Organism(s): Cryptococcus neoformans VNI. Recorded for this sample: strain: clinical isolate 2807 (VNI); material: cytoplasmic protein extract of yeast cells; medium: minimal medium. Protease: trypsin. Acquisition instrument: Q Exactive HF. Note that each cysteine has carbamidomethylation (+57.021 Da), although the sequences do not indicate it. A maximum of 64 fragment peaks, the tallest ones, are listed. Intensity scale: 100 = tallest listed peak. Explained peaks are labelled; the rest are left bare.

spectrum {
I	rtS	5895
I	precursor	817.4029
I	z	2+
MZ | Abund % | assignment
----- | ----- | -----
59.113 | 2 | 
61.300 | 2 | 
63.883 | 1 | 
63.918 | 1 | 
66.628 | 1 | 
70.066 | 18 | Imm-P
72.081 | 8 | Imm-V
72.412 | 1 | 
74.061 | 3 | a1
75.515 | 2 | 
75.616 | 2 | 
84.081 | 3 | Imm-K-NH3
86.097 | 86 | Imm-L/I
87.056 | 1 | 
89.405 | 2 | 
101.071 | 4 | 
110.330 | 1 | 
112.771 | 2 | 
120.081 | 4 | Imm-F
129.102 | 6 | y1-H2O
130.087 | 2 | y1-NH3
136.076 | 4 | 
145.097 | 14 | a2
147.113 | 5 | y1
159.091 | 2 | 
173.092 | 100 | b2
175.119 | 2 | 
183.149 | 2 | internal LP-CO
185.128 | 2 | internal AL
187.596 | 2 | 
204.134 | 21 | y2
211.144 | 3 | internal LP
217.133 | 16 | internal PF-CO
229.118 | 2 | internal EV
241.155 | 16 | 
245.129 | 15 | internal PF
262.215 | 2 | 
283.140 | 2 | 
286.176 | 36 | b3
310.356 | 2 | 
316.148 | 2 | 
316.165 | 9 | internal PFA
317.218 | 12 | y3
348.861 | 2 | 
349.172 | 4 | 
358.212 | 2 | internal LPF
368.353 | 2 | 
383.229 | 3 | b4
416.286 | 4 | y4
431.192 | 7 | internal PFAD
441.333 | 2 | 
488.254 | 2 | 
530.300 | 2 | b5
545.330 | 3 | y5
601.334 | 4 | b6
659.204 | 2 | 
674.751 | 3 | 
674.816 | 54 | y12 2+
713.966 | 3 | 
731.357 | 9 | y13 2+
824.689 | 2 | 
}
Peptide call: TALPFADEEDEVLGK (confidence 99%)
PTMs: none; Molecular formula: C72H112N16O27; Error: +1.8 ppm; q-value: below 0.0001; Organism: Cryptococcus neoformans; Precursor neutral mass: 1632.791 Da; Order not fixed by the main ion series: T1-A2, D7-D10